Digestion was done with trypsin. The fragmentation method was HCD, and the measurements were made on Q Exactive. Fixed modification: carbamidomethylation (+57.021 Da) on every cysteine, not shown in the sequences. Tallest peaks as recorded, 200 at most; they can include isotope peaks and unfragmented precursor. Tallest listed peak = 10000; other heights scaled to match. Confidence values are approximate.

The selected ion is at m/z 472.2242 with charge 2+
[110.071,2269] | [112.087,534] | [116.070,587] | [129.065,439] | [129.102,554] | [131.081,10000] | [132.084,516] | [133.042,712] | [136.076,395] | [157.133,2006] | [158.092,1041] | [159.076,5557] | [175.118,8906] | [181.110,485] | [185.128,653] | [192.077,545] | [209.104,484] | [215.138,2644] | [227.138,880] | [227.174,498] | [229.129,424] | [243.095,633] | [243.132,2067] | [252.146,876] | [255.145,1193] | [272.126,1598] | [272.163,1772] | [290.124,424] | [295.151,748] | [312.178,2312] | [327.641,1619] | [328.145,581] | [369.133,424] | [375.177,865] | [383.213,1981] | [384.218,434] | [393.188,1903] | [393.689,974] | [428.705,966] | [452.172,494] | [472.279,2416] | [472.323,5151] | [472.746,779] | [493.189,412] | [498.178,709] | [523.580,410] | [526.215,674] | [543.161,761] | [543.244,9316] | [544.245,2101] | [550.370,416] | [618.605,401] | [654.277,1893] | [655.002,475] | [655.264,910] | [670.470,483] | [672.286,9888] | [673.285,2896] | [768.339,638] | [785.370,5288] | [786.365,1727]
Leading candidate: SALECAHR
Match confidence: confident
Mods: only the fixed ones
Theoretical neutral mass: 942.4341 Da
Error: -0.3 ppm
Bonds covered: 7 of 7
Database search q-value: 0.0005
Precursor neutral mass: 942.434 Da
Stretches of unproven order: none
Annotated peaks: a2 = 131.08; y5 = 672.29; y4 = 543.24; y1 = 175.12; b2 = 159.08; y6 = 785.37; y5 13C = 673.29; internal-LE-CO = 215.14; y2 = 312.18; immonium H = 110.07; y4 13C = 544.25; internal-LE = 243.13; internal-AL-CO = 157.13; y3 = 383.21; y6++ = 393.19; y5-H2O = 654.28; b3 = 272.16; y5-H2O++ = 327.64; y4++ = 272.13; y1-NH3 = 158.09; y6++ 13C = 393.69; y7++ = 428.71; y5-NH3 = 655.26; y2-NH3 = 295.15; immonium C(cam) = 133.04; internal-ECAH = 498.18; y4-NH3 = 526.22; internal-AL = 185.13; y6-NH3 = 768.34; y5-H2O++ 13C = 328.15; immonium R-NH3 = 112.09; a2 13C = 132.08; internal-AH = 209.10; y3 13C = 384.22; internal-CAH = 369.13